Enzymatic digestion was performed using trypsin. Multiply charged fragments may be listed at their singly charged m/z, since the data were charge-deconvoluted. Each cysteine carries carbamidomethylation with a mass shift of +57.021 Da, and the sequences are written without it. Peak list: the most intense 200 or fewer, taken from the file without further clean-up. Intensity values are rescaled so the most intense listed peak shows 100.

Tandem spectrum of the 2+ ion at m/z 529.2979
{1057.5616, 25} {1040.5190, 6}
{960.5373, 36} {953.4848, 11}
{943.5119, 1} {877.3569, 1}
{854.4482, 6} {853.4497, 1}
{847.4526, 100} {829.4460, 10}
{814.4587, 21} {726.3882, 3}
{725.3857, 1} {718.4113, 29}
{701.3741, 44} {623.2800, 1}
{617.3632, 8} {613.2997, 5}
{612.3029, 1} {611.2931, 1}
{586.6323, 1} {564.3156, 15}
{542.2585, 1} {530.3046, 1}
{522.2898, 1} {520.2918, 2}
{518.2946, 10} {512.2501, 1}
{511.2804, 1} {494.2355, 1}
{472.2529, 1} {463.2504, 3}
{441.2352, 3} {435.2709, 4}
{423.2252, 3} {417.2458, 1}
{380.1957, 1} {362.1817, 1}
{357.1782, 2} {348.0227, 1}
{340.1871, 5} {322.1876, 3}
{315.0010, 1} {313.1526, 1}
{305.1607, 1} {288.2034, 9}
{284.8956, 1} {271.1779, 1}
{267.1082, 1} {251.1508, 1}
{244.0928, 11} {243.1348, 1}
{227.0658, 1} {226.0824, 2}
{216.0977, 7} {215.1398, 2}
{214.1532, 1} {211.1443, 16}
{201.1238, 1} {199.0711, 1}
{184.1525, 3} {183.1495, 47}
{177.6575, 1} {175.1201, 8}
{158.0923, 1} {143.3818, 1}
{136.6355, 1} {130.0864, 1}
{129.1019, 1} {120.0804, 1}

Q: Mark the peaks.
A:
- y1-NH3, 158.0923
- y1, 175.1201
- a2, 183.1495
- a2 isotope, 184.1525
- int(TV), 201.1238
- b2, 211.1443
- int(IE-CO), 215.1398
- int(IE), 243.1348
- y2-NH3, 271.1779
- y2, 288.2034
- b3, 340.1871
- y3, 417.2458
- b4-H2O, 423.2252
- b4, 441.2352
- y4, 518.2946
- precursor-H2O++, 520.2918
- b5-H2O, 522.2898
- y5, 617.3632
- y6, 718.4113
- y7-H2O, 829.4460
- y7, 847.4526
- y8-NH3, 943.5119
- y8, 960.5373

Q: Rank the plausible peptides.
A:
1. PIETVTELR: confident, 99%

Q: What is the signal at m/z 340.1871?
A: m/z 340.1871 is b3: the first 3 residues (PIE), charge 1+.